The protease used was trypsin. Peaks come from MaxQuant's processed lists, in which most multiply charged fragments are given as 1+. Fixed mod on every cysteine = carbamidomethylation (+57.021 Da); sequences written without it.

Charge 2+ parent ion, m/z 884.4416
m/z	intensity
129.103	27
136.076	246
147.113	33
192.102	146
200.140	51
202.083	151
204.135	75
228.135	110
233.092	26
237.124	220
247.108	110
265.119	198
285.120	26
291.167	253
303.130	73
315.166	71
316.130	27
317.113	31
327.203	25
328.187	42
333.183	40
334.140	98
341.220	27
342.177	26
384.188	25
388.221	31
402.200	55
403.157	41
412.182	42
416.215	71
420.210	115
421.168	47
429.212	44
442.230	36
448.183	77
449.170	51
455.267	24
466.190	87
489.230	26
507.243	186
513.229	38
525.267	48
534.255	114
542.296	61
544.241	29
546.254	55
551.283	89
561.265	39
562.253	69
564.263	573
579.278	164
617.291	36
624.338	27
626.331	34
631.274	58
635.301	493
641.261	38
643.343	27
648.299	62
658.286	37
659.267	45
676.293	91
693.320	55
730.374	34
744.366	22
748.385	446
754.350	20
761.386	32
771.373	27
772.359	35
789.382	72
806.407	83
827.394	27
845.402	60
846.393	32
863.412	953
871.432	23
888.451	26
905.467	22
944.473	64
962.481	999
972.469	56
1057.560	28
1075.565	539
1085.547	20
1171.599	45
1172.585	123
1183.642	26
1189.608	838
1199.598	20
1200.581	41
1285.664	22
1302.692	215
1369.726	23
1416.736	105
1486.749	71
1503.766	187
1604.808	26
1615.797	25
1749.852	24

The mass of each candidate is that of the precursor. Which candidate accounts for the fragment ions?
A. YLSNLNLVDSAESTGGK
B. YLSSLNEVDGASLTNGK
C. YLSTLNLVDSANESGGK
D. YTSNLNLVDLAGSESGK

Answer: D
In terms of matched b and y ions, the counts are 3 for A, 3 for B, 3 for C and 22 for D.

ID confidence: 0.99
Matched peaks:
147.113,y1
204.135,y2
291.167,y3
420.210,y4
507.243,y5
564.263,y6
635.301,y7
748.385,y8
863.412,y9
962.481,y10
1075.565,y11
1189.608,y12
1302.692,y13
1416.736,y14
1503.766,y15
1604.808,y16
265.119,b2
466.190,b4
579.278,b5
693.320,b6
806.407,b7
905.467,b8
129.103,y1-H2O
402.200,y4-H2O
489.230,y5-H2O
546.254,y6-H2O
617.291,y7-H2O
730.374,y8-H2O
845.402,y9-H2O
846.393,y9-NH3
944.473,y10-H2O
1057.560,y11-H2O
1171.599,y12-H2O
1172.585,y12-NH3
1285.664,y13-NH3
1486.749,y15-NH3
247.108,b2-H2O
334.140,b3-H2O
448.183,b4-H2O
449.170,b4-NH3
561.265,b5-H2O
562.253,b5-NH3
676.293,b6-NH3
789.382,b7-NH3
888.451,b8-NH3
237.124,a2
551.283,a5
200.140,int NL-CO
202.083,int SN
228.135,int NL
285.120,int TSN-H2O
303.130,int TSN
315.166,int SNL
327.203,int NLV
328.187,int LVD
341.220,int LNL
342.177,int NLN
416.215,int TSNL
429.212,int SNLN
442.230,int NLVD
136.076,imm Y